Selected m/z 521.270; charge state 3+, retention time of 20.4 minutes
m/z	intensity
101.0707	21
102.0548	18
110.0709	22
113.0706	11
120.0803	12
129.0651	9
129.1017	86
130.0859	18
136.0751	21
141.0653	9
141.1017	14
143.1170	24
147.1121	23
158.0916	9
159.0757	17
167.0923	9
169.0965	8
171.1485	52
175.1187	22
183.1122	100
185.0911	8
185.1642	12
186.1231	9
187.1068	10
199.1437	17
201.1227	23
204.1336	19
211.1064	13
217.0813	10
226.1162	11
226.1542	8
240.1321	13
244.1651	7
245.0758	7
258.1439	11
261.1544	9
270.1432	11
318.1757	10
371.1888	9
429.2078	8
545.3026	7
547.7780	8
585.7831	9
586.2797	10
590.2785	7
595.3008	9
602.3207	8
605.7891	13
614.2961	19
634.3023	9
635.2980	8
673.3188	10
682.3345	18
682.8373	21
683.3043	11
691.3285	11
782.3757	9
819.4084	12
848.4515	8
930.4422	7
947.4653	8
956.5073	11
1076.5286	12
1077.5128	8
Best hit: VVSSIEQKTE(+57.02)GAEK
Reliability: 0.65
Next best: VVSSIEQKTEGAE(+57.02)K 0.05
Interpreted peaks under the best match: immonium Q at 101.0707 | immonium E at 102.0548 | y1-H2O at 129.1017 | y1-NH3 at 130.0859 | y1 at 147.1121 | a2 at 171.1485 | b2 at 199.1437 | y2-H2O at 258.1439 | int(IEQ) at 371.1888 | y5 at 590.2785 | y10 2+ at 595.3008 | y6-H2O at 673.3188 | y12 2+ at 682.3345 | y12 2+ isotope at 682.8373 | y6 at 691.3285 | y7 at 819.4084 | y8-NH3 at 930.4422 | y8 at 947.4653 | y9 at 1076.5286

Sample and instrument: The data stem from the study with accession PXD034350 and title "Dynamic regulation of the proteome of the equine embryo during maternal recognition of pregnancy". The sample is from Equus caballus. The sample: material: embryo (conceptus). Cleaved with trypsin. Mass spectrometer: Q Exactive HF. Fragmentation method: HCD.